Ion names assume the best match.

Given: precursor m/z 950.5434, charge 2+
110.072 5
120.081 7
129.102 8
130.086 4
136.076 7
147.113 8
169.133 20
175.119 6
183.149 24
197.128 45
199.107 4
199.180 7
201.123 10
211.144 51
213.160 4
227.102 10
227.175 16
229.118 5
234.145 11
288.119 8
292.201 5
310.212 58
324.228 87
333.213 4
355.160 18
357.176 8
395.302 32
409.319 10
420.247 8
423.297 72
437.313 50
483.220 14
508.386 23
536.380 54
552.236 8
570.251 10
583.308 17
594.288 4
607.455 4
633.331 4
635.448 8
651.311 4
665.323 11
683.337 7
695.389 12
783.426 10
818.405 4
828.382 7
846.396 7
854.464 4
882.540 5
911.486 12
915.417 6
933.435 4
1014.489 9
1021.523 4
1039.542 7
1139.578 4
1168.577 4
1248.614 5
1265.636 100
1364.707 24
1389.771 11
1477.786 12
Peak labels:
  147.113 y1
  234.145 y2
  333.213 y3
  420.247 y4
  583.308 y5
  783.426 y7
  854.464 y8
  911.486 y9
  1039.542 y10
  1168.577 y11
  1265.636 y12
  1364.707 y13
  1477.786 y14
  197.128 b2
  310.212 b3
  423.297 b4
  536.380 b5
  635.448 b6
  129.102 y1-H2O
  130.086 y1-NH3
  1021.523 y10-H2O
  1248.614 y12-NH3
  292.201 b3-H2O
  169.133 a2
  395.302 a4
  508.386 a5
  607.455 a6
  183.149 int. PI-CO
  199.107 int. PE-CO
  199.180 int. II-CO
  201.123 int. SI
  211.144 int. PI
  213.160 int. IV
  227.102 int. PE
  227.175 int. II
  324.228 int. PII
  355.160 int. PEQ
  437.313 int. PIII
  483.220 int. PEQGA
  570.251 int. PEQGAS
  136.076 Y immonium
Assignment: VPIIIVPEQGASIYSVSK
Conf.: 99%
Elemental formula: C88H146N20O26
Precursor mass error: +0.3 ppm
Matched intensity: 85%
Bonds covered: 15 of 17
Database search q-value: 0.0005

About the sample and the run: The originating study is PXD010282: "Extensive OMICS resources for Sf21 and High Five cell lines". Species listed for the study: Spodoptera frugiperda and Trichoplusia ni. Conditions of this sample: strain: Sf21; material: cells; extract: tryptic peptides, high pH reversed-phase prefractionated; method: MaxQuant Andromeda peak list, HCD FTMS. The proteins underwent trypsin digestion. The peak lists were processed by MaxQuant, which moves fragments of known charge to their 1+ m/z.